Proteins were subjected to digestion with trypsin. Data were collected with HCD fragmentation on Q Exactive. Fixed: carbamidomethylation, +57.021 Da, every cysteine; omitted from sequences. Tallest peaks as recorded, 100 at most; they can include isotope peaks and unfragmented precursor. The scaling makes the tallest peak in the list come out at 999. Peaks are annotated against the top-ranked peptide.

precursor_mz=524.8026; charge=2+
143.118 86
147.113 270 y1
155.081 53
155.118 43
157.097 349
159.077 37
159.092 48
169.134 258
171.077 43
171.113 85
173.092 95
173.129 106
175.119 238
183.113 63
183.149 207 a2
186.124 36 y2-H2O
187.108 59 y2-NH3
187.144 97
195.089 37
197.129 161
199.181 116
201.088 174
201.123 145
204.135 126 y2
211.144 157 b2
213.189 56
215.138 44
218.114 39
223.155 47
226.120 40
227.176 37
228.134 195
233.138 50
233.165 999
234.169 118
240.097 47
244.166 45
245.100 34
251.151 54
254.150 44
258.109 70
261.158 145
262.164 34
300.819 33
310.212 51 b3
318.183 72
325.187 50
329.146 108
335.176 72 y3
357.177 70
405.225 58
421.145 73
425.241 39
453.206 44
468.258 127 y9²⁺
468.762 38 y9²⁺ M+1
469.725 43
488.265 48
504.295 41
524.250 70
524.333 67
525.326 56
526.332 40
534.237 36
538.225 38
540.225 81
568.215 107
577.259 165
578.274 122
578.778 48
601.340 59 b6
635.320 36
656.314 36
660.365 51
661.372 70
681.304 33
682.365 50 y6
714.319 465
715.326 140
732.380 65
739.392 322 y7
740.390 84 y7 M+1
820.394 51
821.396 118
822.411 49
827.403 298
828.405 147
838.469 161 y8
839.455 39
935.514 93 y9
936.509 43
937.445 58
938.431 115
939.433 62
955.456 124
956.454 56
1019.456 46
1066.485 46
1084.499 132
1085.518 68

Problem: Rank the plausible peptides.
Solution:
- LPVGPHIMGK | 99%